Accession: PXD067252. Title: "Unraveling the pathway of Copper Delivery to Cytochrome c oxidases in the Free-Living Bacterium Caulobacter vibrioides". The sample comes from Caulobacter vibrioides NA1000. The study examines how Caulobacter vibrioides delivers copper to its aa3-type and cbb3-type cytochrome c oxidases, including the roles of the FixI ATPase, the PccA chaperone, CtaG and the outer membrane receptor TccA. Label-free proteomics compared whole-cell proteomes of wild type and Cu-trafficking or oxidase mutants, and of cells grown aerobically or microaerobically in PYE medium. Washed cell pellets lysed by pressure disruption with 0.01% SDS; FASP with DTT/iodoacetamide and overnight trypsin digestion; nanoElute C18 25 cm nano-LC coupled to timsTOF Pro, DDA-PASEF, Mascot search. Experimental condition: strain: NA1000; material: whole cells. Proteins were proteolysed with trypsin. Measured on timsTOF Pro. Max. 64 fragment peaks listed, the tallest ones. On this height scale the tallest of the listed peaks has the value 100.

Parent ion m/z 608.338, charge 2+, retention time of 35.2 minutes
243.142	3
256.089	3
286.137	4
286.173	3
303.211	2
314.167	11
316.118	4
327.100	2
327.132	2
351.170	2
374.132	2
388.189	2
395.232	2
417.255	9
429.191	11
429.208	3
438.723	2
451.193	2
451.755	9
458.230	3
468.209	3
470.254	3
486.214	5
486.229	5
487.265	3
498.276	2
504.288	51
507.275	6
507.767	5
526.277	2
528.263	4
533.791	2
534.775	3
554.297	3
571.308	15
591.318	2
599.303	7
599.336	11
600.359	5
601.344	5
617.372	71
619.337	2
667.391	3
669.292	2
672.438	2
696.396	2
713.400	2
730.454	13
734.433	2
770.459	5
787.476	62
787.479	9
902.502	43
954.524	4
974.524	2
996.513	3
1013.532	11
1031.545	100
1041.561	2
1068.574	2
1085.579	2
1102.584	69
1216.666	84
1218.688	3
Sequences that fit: {"LAEDGLLSNKR": "99%"}
Modifications: none; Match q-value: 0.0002; Protein's organism: Caulobacter vibrioides; Stretches of unproven order: none
Explained peaks:
243.142: int. NK
286.137: int. DGL
286.173: a3
303.211: y2
314.167: b3
417.255: y3
451.755: y8(2+)
468.209: b5-H2O
486.214: b5
487.265: y4-NH3
504.288: y4
507.275: y9-H2O(2+)
507.767: y9-NH3(2+)
571.308: a6
599.303: b6
599.336: precursor-H2O(2+)
617.372: y5
730.454: y6
770.459: y7-NH3
787.479: y7
902.502: y8
1013.532: y9-H2O
1031.545: y9
1041.561: b10
1102.584: y10